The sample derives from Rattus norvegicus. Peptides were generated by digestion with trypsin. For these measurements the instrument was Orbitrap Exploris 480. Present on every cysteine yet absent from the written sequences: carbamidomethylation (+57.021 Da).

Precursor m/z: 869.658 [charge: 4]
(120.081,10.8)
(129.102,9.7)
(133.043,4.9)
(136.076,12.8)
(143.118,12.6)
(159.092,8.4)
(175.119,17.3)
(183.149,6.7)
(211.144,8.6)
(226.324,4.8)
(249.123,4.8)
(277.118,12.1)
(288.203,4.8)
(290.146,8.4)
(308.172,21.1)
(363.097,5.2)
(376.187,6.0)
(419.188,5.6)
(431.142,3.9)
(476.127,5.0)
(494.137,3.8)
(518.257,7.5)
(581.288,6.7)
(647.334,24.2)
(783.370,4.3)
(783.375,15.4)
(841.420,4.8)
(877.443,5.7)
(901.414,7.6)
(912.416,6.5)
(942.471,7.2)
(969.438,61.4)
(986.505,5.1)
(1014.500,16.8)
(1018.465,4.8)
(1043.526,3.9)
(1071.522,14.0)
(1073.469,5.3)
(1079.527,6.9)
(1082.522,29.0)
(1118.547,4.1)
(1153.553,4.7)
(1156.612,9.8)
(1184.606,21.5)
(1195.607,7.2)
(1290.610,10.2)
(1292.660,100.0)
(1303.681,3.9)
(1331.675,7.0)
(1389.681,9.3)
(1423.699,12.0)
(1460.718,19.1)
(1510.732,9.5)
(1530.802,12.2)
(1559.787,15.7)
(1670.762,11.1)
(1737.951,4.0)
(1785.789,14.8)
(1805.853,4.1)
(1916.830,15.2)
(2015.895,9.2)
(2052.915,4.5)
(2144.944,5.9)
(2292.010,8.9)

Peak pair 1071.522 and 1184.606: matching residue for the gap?
Subtraction gives 113.084, which matches the residue mass of leucine or isoleucine (L/I) (113.084).

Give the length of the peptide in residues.
A total of 30 residues.

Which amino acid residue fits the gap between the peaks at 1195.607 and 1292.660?
A difference of 97.053 is observed; it matches proline (P), residue mass 97.053.

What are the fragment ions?
120.081 imm F, 133.043 imm C(cam), 136.076 imm Y, 143.118 a2, 175.119 y1, 183.149 int PL-CO, 211.144 int PL, 249.123 int FE-CO, 277.118 int FE, 290.146 y2, 308.172 b3, 363.097 int DCS, 376.187 int FEV, 419.188 y3, 494.137 int MDCS, 518.257 y4, 783.375 y6, 912.416 y7, 969.438 y8, 1043.526 a10, 1071.522 b10, 1082.522 y9, 1156.612 a11, 1184.606 b11, 1195.607 y10, 1292.660 y11, 1303.681 a12, 1331.675 b12, 1423.699 y12, 1460.718 b13, 1510.732 y13, 1559.787 b14, 1670.762 y14, 1785.789 y15, 1805.853 b16, 1916.830 y16, 2015.895 y17, 2052.915 b18, 2144.944 y18, 2292.010 y19

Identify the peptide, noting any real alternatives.
AVHGKDGKDYIFEVMDCSMPLIGEHQVEDR
Est. probability: 99%

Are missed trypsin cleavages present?
2 altogether: after K5 and K8.

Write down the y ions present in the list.
y1, y2, y3, y4, y6, y7, y8, y9, y10, y11, y12, y13, y14, y15, y16, y17, y18 and y19.

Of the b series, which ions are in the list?
b3, b10, b11, b12, b13, b14, b16 and b18.